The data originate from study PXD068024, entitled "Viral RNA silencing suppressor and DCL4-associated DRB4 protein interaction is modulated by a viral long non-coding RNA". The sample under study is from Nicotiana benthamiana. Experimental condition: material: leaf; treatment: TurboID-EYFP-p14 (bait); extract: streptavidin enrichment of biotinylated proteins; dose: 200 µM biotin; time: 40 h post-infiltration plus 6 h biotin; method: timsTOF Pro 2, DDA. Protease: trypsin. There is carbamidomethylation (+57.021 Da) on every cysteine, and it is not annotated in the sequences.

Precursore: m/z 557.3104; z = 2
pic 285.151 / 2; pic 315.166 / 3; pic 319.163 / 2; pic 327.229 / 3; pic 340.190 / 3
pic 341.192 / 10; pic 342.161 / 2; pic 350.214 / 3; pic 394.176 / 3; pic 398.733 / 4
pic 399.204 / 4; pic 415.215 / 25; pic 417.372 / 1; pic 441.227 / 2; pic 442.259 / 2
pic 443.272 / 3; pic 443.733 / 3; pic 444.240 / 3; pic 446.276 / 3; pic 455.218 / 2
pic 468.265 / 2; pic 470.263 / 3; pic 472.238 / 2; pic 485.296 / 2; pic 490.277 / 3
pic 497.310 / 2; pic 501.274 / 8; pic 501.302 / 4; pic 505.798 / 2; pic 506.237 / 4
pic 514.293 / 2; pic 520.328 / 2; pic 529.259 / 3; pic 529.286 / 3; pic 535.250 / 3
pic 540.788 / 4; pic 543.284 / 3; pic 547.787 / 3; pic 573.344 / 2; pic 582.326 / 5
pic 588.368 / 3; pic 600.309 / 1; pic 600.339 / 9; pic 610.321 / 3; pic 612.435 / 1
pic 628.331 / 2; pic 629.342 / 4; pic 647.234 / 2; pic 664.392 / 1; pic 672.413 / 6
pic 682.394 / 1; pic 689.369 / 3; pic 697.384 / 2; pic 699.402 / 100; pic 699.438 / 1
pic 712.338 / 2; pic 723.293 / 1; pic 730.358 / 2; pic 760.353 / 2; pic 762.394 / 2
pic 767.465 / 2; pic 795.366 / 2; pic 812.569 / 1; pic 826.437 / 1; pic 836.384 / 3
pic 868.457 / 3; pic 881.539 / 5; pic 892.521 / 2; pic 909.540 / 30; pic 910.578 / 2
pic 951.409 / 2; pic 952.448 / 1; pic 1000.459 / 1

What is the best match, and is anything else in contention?
VKVDSAVPLEG (confidence 99%)

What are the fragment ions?
398.73 b8++, 415.22 y4, 442.26 b4, 446.28 b9-H2O++, 514.29 y5, 582.33 b6-H2O, 600.34 b6, 699.40 b7, 868.46 y9-H2O, 881.54 a9, 892.52 b9-NH3, 909.54 b9